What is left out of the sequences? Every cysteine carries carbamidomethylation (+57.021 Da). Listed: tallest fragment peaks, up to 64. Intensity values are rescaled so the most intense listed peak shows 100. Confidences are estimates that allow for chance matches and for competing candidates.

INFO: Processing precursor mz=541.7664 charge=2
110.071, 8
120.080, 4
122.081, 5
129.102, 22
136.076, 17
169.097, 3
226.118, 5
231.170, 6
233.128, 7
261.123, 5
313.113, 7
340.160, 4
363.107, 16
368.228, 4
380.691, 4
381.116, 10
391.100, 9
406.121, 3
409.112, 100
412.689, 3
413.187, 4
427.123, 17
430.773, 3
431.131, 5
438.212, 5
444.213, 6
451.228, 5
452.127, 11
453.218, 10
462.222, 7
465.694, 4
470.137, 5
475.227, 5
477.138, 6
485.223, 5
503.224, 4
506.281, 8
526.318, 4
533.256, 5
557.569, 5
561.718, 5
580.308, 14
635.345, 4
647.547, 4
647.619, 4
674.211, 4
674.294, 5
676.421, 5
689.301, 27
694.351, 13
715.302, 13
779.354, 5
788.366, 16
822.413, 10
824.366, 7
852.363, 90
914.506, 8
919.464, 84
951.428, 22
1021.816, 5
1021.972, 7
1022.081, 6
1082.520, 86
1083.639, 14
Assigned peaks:
231.170	y2
368.228	y3
580.308	y5
694.351	y6
822.413	y7
919.464	y8
261.123	b2
503.224	b4
715.302	b6
852.363	b7
951.428	b8
451.228	y8-H2O 2+
233.128	a2
475.227	a4
824.366	a7
533.256	p-NH3 2+
1082.520	p
340.160	internal-PQN
689.301	internal-PQNPDH
110.071	imm(H)
136.076	imm(Y)
Match: YPQNPDHVL
Probability correct: 0.99
Chemical formula: C49H71N13O15 | Error: -0.9 ppm | Intensity explained: 53% | Backbone bonds with an ion: 7 of 8 | Organism: Homo sapiens | Precursor neutral mass: 1081.518 Da

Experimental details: Organism: Homo sapiens. Sample preparation did not include digestion with a protease. Instrument for these spectra: Orbitrap Fusion Lumos.